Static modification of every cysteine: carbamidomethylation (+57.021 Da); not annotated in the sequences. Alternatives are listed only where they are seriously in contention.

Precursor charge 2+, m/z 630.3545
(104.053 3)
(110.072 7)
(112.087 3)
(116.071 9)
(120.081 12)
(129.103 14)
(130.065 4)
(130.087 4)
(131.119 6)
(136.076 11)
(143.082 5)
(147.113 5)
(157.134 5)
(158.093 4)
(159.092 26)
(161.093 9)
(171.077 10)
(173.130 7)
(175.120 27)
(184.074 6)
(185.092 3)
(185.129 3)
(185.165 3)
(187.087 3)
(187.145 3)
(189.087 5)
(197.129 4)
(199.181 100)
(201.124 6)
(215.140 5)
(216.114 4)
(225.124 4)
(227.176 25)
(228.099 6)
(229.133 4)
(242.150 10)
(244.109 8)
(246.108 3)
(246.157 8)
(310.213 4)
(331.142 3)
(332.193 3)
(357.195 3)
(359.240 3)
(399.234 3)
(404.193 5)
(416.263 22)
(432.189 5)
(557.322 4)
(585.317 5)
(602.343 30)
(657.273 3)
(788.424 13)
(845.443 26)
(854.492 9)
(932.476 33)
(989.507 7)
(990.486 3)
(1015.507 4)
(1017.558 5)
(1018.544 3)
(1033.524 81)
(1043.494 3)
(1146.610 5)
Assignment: LITSGWWGIAR
Chance of being right: 90%
Formula: C60H90N16O14 | Calculated mass: 1258.6822 Da | Intensity explained: 77% | Protein match: Delta(14)-sterol reductase (erg-3, P38670) | Residues: 377-387 | Neutral mass: 1258.694 Da
Interpreted peaks:
(104.053 3) [unknown]
(110.072 7) [unknown]
(112.087 3) [immonium R-NH3]
(116.071 9) [unknown]
(120.081 12) [unknown]
(129.103 14) [unknown]
(130.065 4) [unknown]
(130.087 4) [unknown]
(131.119 6) [unknown]
(136.076 11) [unknown]
(143.082 5) [unknown]
(147.113 5) [unknown]
(157.134 5) [int IA-CO]
(158.093 4) [y(1)-NH3]
(159.092 26) [immonium W]
(161.093 9) [int TS-CO]
(171.077 10) [int TS-H2O]
(173.130 7) [unknown]
(175.120 27) [y(1)]
(184.074 6) [unknown]
(185.092 3) [unknown]
(185.129 3) [int IA]
(185.165 3) [unknown]
(187.087 3) [unknown]
(187.145 3) [int IT-CO]
(189.087 5) [int TS]
(197.129 4) [int IT-H2O]
(199.181 100) [a(2)]
(201.124 6) [unknown]
(215.140 5) [int IT]
(216.114 4) [int GW-CO]
(225.124 4) [unknown]
(227.176 25) [b(2)]
(228.099 6) [int TSG-H2O]
(229.133 4) [y(2)-NH3]
(242.150 10) [int GIA]
(244.109 8) [int GW]
(246.108 3) [int TSG]
(246.157 8) [y(2)]
(310.213 4) [b(3)-H2O]
(331.142 3) [int SGW]
(332.193 3) [unknown]
(357.195 3) [int WGI]
(359.240 3) [y(3)]
(399.234 3) [y(4)-NH3]
(404.193 5) [unknown]
(416.263 22) [y(4)]
(432.189 5) [int TSGW]
(557.322 4) [unknown]
(585.317 5) [y(5)-NH3]
(602.343 30) [y(5)]
(657.273 3) [unknown]
(788.424 13) [y(6)]
(845.443 26) [y(7)]
(854.492 9) [unknown]
(932.476 33) [y(8)]
(989.507 7) [unknown]
(990.486 3) [unknown]
(1015.507 4) [y(9)-H2O]
(1017.558 5) [unknown]
(1018.544 3) [unknown]
(1033.524 81) [y(9)]
(1043.494 3) [unknown]
(1146.610 5) [y(10)]

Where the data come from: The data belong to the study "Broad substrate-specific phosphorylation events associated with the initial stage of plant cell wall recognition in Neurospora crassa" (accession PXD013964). Species of origin: Neurospora crassa. Experimental condition: strain: FGSC 2489; genotype: wild type; medium: Vogel's salts, pre-grown on 2% sucrose; treatment: D-xylose; dose: 2 mM; time: 2 minute. Peptides were produced with trypsin as the protease. The spectra were recorded on Q Exactive.